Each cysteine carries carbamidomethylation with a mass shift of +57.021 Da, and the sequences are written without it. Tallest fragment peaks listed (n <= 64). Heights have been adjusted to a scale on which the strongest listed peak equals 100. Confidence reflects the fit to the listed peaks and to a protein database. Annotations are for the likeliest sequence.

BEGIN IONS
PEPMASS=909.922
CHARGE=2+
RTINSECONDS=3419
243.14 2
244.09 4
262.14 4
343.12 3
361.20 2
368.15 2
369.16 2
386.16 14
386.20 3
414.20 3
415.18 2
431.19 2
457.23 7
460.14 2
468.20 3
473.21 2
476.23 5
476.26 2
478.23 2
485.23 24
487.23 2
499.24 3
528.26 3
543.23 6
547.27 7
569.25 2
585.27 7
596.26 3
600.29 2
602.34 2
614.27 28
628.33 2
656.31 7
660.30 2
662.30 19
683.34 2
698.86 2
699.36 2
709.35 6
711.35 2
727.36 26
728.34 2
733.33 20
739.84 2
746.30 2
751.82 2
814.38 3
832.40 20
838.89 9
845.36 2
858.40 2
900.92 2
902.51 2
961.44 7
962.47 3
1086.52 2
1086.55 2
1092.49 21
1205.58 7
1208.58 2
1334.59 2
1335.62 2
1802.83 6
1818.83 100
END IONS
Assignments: 262.14 is y2+; 361.20 is y3+; 476.23 is y4+; 547.27 is y5+; 662.30 is y6+; 733.33 is y7+; 832.40 is y8+; 961.44 is y9+; 1092.49 is y10+; 1205.58 is y11+; 1334.59 is y12+; 838.89 is y16++; 386.16 is b5+; 485.23 is b6+; 614.27 is b7+; 727.36 is b8+; 858.40 is b9+; 1086.52 is b11+; 814.38 is y8-H2O+; 368.15 is b5-H2O+; 596.26 is b7-H2O+; 709.35 is b8-H2O+; 457.23 is a6+; 699.36 is a8+; 900.92 is parent-H2O++; 1818.83 is parent+; 431.19 is int. MEVA
Interpretation: AAGADVEIMEVADADVDK 0.99
Chemical formula: C75H123N19O31S
Theoretical neutral mass: 1817.8353 Da
Cleavages seen: 13 of 17
Observed mass: 1817.829 Da
Order not shown by the fragments: G3-D5, D17-K18

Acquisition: Digested with trypsin.